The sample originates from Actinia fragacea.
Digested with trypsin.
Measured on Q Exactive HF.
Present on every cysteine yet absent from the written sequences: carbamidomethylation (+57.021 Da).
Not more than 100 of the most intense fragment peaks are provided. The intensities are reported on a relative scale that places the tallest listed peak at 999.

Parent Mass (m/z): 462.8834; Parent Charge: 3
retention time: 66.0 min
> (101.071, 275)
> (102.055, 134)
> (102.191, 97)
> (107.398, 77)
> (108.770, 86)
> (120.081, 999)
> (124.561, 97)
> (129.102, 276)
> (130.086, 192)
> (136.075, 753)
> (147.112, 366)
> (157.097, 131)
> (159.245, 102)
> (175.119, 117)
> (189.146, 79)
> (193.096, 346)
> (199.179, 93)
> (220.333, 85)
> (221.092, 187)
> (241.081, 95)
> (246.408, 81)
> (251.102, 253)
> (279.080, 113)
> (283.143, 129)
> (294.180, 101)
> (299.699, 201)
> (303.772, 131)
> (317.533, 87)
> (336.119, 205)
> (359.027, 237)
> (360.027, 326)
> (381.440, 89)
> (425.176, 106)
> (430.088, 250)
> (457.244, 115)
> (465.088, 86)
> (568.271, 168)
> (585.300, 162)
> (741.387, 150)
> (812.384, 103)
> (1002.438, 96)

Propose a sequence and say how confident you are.
1. GYDYFGVQYFK: 99%

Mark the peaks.
101.071 (imm Q), 120.081 (imm F), 129.102 (y1-H2O), 130.086 (y1-NH3), 136.075 (imm Y), 147.112 (y1), 157.097 (internal-GV), 193.096 (a2), 221.092 (b2), 294.180 (y2), 336.119 (b3), 457.244 (y3), 568.271 (y4-NH3), 585.300 (y4), 741.387 (y6)